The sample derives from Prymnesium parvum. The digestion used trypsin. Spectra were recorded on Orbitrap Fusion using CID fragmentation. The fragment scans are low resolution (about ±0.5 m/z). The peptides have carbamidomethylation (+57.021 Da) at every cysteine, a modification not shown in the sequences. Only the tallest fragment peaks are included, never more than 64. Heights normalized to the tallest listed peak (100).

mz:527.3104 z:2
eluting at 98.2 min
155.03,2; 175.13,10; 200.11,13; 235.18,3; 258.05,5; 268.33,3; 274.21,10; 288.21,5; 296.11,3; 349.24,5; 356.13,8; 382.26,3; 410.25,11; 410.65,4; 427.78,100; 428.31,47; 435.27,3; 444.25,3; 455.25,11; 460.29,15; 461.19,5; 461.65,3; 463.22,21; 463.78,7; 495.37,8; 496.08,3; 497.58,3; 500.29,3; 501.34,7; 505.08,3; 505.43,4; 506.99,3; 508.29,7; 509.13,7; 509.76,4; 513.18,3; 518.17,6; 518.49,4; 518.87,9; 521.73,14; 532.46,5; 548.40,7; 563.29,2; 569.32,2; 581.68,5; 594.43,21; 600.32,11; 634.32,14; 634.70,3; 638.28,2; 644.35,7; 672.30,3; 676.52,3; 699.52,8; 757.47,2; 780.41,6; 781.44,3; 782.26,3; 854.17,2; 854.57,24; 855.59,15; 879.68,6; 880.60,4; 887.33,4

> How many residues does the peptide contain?
Residues: 10.

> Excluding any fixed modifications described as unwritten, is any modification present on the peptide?
Negative.

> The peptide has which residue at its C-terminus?
That is arginine (R).

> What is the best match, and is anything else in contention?
GAAPLLAWVR (prob. 99%)

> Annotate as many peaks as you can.
175.13 is y1 +R, 274.21 is y2 +V, 460.29 is y3 +W, 644.35 is y5 +LA, 757.47 is y6 +L, 854.57 is y7 +P, 427.78 is y7++, 463.22 is y8++ +A, 200.11 is b3 +GAA, 410.25 is b5 +PL, 594.43 is b7 +LA, 780.41 is b8 +W, 505.43 is b6-H2O, 382.26 is a5, 495.37 is a6, 461.19 is y3 isotope, 781.44 is b8 isotope, 855.59 is y7 isotope

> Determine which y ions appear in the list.
y1, y2, y3, y5, y6, y7 and y8.

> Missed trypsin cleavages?
No site was missed.

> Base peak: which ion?
Ion y7++ is the peak at m/z 427.78: the last 7 residues (PLLAWVR), charge 2+.

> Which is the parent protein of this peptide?
Calponin-homology (CH) domain-containing protein (AB1Y20_010814, A0AB34ISG1), residues 762 to 771.